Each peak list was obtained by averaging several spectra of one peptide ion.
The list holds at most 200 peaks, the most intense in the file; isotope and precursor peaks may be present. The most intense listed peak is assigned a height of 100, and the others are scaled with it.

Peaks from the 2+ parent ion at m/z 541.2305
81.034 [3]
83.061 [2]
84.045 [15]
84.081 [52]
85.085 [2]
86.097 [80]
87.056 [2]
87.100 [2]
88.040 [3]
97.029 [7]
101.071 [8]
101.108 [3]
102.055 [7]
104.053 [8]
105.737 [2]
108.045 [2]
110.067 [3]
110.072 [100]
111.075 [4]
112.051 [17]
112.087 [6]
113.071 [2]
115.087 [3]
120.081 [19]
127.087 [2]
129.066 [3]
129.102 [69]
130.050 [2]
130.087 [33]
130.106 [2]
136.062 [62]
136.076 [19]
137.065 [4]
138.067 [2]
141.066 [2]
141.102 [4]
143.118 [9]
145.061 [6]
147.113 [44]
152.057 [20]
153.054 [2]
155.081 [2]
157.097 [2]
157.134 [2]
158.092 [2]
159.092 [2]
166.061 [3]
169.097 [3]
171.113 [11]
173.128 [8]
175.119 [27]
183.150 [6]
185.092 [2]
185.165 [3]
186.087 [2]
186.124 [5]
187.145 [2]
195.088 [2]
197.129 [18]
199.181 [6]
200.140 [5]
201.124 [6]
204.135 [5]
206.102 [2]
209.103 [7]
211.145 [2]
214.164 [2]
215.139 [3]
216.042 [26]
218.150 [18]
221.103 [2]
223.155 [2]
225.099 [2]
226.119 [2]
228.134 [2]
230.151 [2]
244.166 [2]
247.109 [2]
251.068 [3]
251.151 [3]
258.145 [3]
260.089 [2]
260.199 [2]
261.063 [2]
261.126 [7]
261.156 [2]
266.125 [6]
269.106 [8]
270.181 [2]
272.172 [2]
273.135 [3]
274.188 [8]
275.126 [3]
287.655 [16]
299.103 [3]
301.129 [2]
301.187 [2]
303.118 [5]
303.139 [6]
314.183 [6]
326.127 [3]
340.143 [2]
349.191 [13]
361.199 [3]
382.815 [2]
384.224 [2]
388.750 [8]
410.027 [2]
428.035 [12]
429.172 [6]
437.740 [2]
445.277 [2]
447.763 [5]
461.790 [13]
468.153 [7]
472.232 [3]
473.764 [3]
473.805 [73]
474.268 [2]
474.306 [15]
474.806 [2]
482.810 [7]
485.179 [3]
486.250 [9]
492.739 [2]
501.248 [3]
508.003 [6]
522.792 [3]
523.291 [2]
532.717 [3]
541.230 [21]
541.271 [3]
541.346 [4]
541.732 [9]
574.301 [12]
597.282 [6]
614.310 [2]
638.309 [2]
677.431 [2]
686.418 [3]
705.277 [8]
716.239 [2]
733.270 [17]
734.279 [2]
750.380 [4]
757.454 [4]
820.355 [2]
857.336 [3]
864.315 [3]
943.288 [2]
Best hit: Q(-17.03)LY(+79.97)QHMAK
Chance of being right: 99%
Mods: cyclisation to pyroglutamate on Q1 and phosphorylation on Y3
Theoretical neutral mass: 1080.4464 Da
Cleavages seen: 6 of 7
Protein's organism: Escherichia coli
Order taken from the database: Q1-L2
Peak annotations: 147.113 = y1+; 218.150 = y2+; 349.191 = y3+; 486.250 = y4+; 614.310 = y5+; 857.336 = y6+; 429.172 = y6++; 468.153 = b3+; 733.270 = b5+; 864.315 = b6+; 129.102 = y1-H2O+; 130.087 = y1-NH3+; 200.140 = y2-H2O+; 201.124 = y2-NH3+; 597.282 = y5-NH3+; 716.239 = b5-NH3+; 84.045 = a1+; 197.129 = a2+; 705.277 = a5+; 532.717 = precursor-NH3++; 541.230 = precursor++; 340.143 = int(HMA); 485.179 = int(LY(+79.97)Q); 84.081 = Imm-K-NH3; 86.097 = Imm-L/I; 101.071 = Imm-Q; 101.108 = Imm-K; 104.053 = Imm-M; 110.072 = Imm-H; 136.076 = Imm-Y; 216.042 = Imm-Y(ph); 85.085 = Imm-K-NH3 M+1; 87.100 = Imm-L/I M+1; 111.075 = Imm-H M+1; 130.106 = y1-H2O+ M+1; 541.732 = precursor++ M+1; 734.279 = b5+ M+1

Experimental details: Taxonomy: Escherichia coli. Fragmentation method: HCD.